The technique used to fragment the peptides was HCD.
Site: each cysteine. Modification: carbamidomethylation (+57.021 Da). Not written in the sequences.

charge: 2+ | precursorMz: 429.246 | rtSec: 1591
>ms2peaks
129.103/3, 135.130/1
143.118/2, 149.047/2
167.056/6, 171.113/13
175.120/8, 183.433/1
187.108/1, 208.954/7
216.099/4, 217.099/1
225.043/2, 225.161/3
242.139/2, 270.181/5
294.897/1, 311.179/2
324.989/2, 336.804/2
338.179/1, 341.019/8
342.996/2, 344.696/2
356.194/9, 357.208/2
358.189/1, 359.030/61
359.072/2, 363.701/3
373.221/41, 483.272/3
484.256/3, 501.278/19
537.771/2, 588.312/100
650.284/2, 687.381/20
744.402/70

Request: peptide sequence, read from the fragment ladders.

Precursor m/z 429.246 at 2+ works out to 856.477 Da neutral mass.

y series from the C-terminal end, starting value H2O + H+ (19.018):
y1 175.120: +156.102 = R
y3 373.221: +198.101 = tentatively P + T, order unknown
y4 501.278: +128.057 = Q
y5 588.312: +87.034 = S
y6 687.381: +99.069 = V
y7 744.402: +57.021 = G
From the last y ion to the whole peptide (MH+): 113.08 = L/I

b series | from N-terminus | start H+ (1.007):
b2 171.113: +170.106 = tentatively A + V, or G + L/I, order unknown
b3 270.181: +99.068 = V

So far the sequence reads LGVSQ<198.101>R, with masses in place of the unread parts. L is written for L/I.

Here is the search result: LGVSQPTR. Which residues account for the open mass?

Gap 198.101 -> PT (198.100)
Total: 856.477 Da calculated, 856.477 Da from the precursor.

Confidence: 0.99
Annotated peaks: {"a_2": 143.12, "b_2": 171.11, "y_1": 175.12, "internal VS": 187.11, "internal SQ": 216.10, "y_4-H2O++": 242.14, "b_3": 270.18, "y_3-NH3": 356.19, "y_7-H2O++": 363.70, "y_3": 373.22, "y_4-H2O": 483.27, "y_4-NH3": 484.26, "y_4": 501.28, "y_5": 588.31, "y_6": 687.38, "y_7": 744.40}